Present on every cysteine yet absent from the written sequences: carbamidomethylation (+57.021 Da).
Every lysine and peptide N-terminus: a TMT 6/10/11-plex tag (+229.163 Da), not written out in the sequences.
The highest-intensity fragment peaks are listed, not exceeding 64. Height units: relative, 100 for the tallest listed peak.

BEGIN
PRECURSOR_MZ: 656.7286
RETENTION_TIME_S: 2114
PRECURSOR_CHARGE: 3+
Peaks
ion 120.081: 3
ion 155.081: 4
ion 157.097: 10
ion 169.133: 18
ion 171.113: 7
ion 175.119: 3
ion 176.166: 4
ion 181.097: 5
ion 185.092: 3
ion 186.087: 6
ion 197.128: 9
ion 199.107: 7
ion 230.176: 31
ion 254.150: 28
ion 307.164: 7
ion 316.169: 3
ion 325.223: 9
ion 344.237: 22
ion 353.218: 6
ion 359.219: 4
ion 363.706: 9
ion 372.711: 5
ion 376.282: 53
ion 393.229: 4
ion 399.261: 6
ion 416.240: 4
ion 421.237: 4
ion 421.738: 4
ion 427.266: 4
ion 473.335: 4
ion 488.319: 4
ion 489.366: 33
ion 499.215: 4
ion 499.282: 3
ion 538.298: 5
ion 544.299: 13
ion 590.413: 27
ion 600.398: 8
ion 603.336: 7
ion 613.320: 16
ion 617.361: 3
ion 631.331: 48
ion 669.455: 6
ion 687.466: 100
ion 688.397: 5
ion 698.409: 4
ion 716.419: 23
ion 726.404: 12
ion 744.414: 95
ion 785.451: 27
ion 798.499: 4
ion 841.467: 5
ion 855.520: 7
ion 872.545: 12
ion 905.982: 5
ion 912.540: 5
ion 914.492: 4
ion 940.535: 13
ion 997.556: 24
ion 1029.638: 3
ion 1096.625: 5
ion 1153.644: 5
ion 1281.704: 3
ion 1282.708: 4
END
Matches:
* EGQSLPVGVGQPTLK (almost certain, 99%)
Chemical formula: C82[13C]8H152N20[15N]2O26
Monoisotopic mass: 1967.1457 Da
Mass error: +9.3 ppm
Explained intensity: 79%
Bond coverage: 14 of 14
From protein: Metalloprotease TldD (tldD, P0AGG8)
Residues: 457-471
Organism: Escherichia coli
Measured neutral mass: 1967.164 Da
Fragment matches: 376.282: y1 +K, 489.366: y2 +L, 590.413: y3 +T, 687.466: y4 +P, 344.237: y4^2+, 872.545: y6 +GQ, 359.219: b1 +E, 416.240: b2 +G, 544.299: b3 +Q, 631.331: b4 +S, 744.414: b5 +L, 841.467: b6 +P, 940.535: b7 +V, 997.556: b8 +G, 1096.625: b9 +V, 1153.644: b10 +G, 1281.704: b11 +Q, 669.455: y4-18, 798.499: y5-17, 399.261: y5-18^2+, 855.520: y6-17, 613.320: b4-18, 726.404: b5-18, 603.336: a4, 716.419: a5, 912.540: a7, 157.097: VG internal, 169.133: PV-28 internal, 171.113: PT-28 internal, 181.097: PT-18 internal, 186.087: GQ internal, 197.128: PV internal, 199.107: PT internal, 254.150: PVG internal, 353.218: PVGV internal, 1282.708: b11 isotope

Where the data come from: The biological material was derived from Escherichia coli. Sample conditions: strain: DH5-alpha; material: cell lysate digest; medium: LB broth. Digestion was done with trypsin. MS instrument: Orbitrap Fusion | fragmentation: HCD.